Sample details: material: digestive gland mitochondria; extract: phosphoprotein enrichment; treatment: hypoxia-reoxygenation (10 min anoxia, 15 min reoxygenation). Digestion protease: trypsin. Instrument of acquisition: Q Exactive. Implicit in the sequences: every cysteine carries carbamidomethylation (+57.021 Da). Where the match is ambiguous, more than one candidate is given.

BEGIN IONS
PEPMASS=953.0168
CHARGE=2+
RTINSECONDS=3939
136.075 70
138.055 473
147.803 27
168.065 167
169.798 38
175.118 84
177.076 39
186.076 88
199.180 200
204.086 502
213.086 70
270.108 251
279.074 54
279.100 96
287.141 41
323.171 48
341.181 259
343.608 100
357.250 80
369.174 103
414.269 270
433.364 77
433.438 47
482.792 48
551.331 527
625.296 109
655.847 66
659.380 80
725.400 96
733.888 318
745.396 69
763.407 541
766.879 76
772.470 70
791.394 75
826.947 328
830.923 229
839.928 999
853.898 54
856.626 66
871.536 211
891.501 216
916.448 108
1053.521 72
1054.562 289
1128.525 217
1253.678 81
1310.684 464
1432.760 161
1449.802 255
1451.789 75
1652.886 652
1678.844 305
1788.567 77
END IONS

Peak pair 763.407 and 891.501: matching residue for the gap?
The step is 128.094; lysine (K) has residue mass 128.095 and matches it.

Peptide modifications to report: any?
No reportable modification.

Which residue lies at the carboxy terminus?
Lysine (K)

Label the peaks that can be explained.
136.08: Y immonium
199.18: a2
213.09: internal-PD
270.11: internal-PDG
341.18: internal-KPD
357.25: y3
369.17: internal-PDGV
414.27: y4
551.33: y5
655.85: y12^2
733.89: y14^2
745.40: y7-H2O
763.41: y7
791.39: y15^2
830.92: y16-H2O^2
839.93: y16^2
891.50: y8
1054.56: y9
1253.68: y11
1310.68: y12
1678.84: y16

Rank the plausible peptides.
* LIPDGVGAQYKPDHGPLK (0.99)

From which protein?
RP-L10e (MEDL_14295, A0A8S3QUV2), residues 190 to 207.

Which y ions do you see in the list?
y3, y4, y5, y7, y8, y9, y11, y12, y14, y15 and y16.

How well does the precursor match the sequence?
The calculated m/z equals 953.0151; accordingly, the error equals +1.8 ppm.